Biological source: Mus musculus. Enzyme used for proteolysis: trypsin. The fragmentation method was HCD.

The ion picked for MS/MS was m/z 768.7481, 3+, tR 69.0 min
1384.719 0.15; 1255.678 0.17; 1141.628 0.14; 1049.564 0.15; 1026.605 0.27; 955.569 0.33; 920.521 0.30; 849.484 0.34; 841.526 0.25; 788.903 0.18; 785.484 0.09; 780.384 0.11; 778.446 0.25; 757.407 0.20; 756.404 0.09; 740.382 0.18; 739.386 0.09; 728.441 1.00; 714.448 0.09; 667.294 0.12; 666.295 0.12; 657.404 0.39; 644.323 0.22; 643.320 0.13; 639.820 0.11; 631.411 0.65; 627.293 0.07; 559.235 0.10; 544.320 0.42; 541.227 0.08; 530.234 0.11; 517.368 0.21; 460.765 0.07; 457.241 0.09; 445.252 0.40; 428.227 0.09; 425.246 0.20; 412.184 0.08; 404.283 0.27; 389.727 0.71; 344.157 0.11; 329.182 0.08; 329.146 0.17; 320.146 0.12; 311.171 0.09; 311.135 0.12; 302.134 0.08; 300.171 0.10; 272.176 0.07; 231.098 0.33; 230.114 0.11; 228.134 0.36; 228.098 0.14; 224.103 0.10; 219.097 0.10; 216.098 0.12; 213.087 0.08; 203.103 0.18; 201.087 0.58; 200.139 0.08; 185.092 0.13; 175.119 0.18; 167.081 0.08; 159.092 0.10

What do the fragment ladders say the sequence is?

Since the precursor at m/z 768.7481 has charge 3+, its neutral mass is 2303.222 Da.

y ladder, starting at 19.018 for water plus a proton, read from the C-terminus:
y1 175.119: +156.101 = R
y? 445.252: +270.133 = possibly N + R (order not shown)
y? 544.320: +99.068 = V
y? 657.404: +113.084 = L/I
y? 728.441: +71.037 = A
y? 841.526: +113.085 = L/I
y? 955.569: +114.043 = N
y? 1026.605: +71.036 = A
y? 1141.628: +115.023 = D
y? 1255.678: +114.050 = N
y? 1384.719: +129.041 = E
From the last y ion to the intact peptide (MH+): 919.51 = a gap, not read here

b-ion series, N-terminus onward, starting at 1.007 (a proton):
b1 404.283: +403.276 = V with the terminal +304.21
b2 517.368: +113.085 = L/I
b3 631.411: +114.043 = N
b4 778.446: +147.035 = M(+15.99)
b5 849.484: +71.038 = A
b6 920.521: +71.037 = A
b7 1049.564: +129.043 = E

So far the sequence reads [+304.2071]-VLNM[+15.9949]AAENDANLALV<gap 270.133>R, with masses in place of the unread parts. Any L could be I.

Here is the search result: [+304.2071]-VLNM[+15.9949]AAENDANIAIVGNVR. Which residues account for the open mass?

270.133 Da is GNV, whose residues add up to 270.133.
The peptide's calculated mass is 2303.223 Da.

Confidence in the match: 99%
Assignments: [(728.441, "y7"), (631.411, "b3"), (201.087, "internal-AE"), (544.320, "y5"), (445.252, "y4"), (657.404, "y6"), (228.134, "internal-LN"), (849.484, "b5"), (955.569, "y9"), (920.521, "b6"), (404.283, "b1"), (1026.605, "y10"), (778.446, "b4"), (841.526, "y8"), (517.368, "b2"), (175.119, "y1"), (1255.678, "y12"), (1049.564, "b7"), (1384.719, "y13"), (1141.628, "y11"), (428.227, "y4-NH3"), (714.448, "b4-CH4SO"), (785.484, "b5-CH4SO"), (200.139, "internal-LN-CO")]